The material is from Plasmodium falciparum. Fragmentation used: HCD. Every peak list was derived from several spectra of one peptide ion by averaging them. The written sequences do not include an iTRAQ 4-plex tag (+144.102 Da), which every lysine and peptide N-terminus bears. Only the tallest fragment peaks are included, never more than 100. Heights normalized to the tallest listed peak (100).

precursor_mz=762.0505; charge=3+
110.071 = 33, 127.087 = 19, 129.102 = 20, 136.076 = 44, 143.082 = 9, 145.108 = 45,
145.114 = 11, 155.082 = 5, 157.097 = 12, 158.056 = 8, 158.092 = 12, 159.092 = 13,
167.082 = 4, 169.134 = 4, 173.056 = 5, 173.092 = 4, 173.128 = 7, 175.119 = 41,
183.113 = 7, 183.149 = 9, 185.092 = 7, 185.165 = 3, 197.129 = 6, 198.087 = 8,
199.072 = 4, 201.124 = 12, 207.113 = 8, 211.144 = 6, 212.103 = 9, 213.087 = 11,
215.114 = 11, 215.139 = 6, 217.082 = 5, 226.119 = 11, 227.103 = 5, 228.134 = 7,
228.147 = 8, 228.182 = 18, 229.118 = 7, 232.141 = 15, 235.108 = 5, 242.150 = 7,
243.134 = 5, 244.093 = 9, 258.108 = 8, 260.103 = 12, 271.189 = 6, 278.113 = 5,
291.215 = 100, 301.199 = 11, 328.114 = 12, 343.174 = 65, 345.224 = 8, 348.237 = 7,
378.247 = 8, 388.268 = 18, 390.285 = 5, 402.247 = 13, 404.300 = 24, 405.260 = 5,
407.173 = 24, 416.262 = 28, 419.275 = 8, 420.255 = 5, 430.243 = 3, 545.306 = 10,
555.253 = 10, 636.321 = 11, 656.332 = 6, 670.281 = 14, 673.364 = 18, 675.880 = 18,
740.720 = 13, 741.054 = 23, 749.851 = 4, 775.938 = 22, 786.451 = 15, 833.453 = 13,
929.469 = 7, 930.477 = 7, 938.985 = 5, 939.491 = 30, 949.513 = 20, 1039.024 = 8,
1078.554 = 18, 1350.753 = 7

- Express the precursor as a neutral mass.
  Result 2283.130 Da; calc: (m/z − 1.00728) × 3.

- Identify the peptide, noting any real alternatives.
  M[+15.9949]DPDDTVKEYIQEAIGR
Reliability: almost certain

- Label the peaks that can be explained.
    136.076 imm(Y)
  145.108 tag ion
  158.092 y_1-NH3
  175.119 y_1
  215.114 y_2-NH3
  232.141 y_2
  242.150 int(AIG)
  328.114 int(DPD)
  343.174 b_2-CH4SO
  345.224 y_3
  407.173 b_2
  416.262 y_4
  545.306 y_5
  555.253 b_4-CH4SO
  656.332 y_6-NH3
  670.281 b_5-CH4SO
  673.364 y_6
  675.880 y_10 2+
  740.720 precursor-CH4SO 3+
  741.054 precursor-CH4SO 3+ 13C
  749.851 b_10 2+
  775.938 y_12 2+
  786.451 y_7
  833.453 y_13 2+
  939.491 y_15 2+
  949.513 y_8
  1078.554 y_9
  1350.753 y_10